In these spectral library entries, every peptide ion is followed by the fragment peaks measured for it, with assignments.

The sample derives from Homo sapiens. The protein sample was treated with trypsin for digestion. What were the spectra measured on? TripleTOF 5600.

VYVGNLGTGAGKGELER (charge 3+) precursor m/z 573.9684
(86.102,12)
(136.082,47)
(175.122,14) (y(1)+)
(193.106,9)
(235.150,100)
(263.141,54) (b(2)+)
(263.159,11)
(271.144,21)
(417.243,9) (y(3)+)
(456.292,11)
(500.267,12) (y(10)-H2O++)
(537.784,18) (y(11)++)
(594.319,21) (y(12)++)
(603.296,23) (y(5)+)
(651.340,23) (y(13)++)
(653.330,9)
(679.852,77) (y(14)++)
(680.366,15)
(720.375,17) (y(15)-H2O++)
(729.378,100)
(729.395,63) (y(15)++)
(729.408,22)
(729.865,11)
(731.392,11) (y(6)+)
(788.426,29) (y(7)+)
(789.412,9)
(810.907,32) (y(16)++)
(810.941,11)
(859.450,14) (y(8)+)
(916.476,28) (y(9)+)
(916.497,22)
(965.510,9)
(1017.506,18)
(1017.525,21) (y(10)+)
(1056.542,9) (y(11)-H2O+)
(1074.505,35)
(1074.541,40)
(1074.562,29) (y(11)+)
(1074.583,9)
(1187.594,17)
Reliability: 0.99

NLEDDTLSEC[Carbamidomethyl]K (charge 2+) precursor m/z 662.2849
(86.100,20)
(130.092,15)
(200.141,91) (a(2)+)
(228.138,35) (b(2)+)
(244.098,25)
(292.121,15)
(298.141,16)
(307.137,30)
(307.153,30)
(357.183,31) (b(3)+)
(358.151,15)
(404.219,16)
(418.182,25) (y(3)-H2O+)
(436.173,20)
(443.150,20)
(448.197,16)
(461.149,16) (EDDT internal)
(523.211,45) (y(4)+)
(567.240,16)
(615.277,16)
(618.290,15) (y(5)-H2O+)
(643.238,16)
(653.275,25) (p-H2O++)
(654.303,15)
(688.280,15) (b(6)+)
(737.351,26) (y(6)+)
(738.320,15)
(825.335,16)
(831.486,20)
(852.364,46) (y(7)+)
(949.340,15)
(967.376,47)
(967.444,21)
(968.396,16)
(1078.414,45)
(1096.409,100)
(1096.469,50)
(1097.448,35)
(1106.456,23)
(1219.516,48)
Reliability: 0.99

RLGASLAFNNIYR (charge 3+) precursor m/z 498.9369
(86.096,41) (L/I immonium)
(120.081,63) (F immonium)
(136.076,26) (Y immonium)
(270.122,33)
(338.176,50) (y(2)+)
(374.241,34)
(405.211,42)
(451.276,22)
(467.272,41) (b(5)-H2O+)
(485.286,58) (b(5)+)
(487.336,20)
(501.262,24)
(531.250,24)
(538.305,21)
(565.308,54) (y(4)+)
(570.366,48)
(577.341,21)
(598.335,24)
(598.356,41) (b(6)+)
(598.397,29)
(599.376,31)
(601.356,28)
(620.288,33)
(621.245,28)
(632.338,25)
(641.392,29)
(641.429,22)
(662.329,31) (y(5)-NH3+)
(669.387,58)
(669.409,68) (b(7)+)
(669.430,36)
(679.346,100) (y(5)+)
(679.380,22)
(719.342,41)
(768.384,23)
(809.403,29) (y(6)-NH3+)
(826.419,82) (y(6)+)
(826.454,27)
(897.461,33) (y(7)+)
(1044.561,20) (b(10)+)
Reliability: 0.90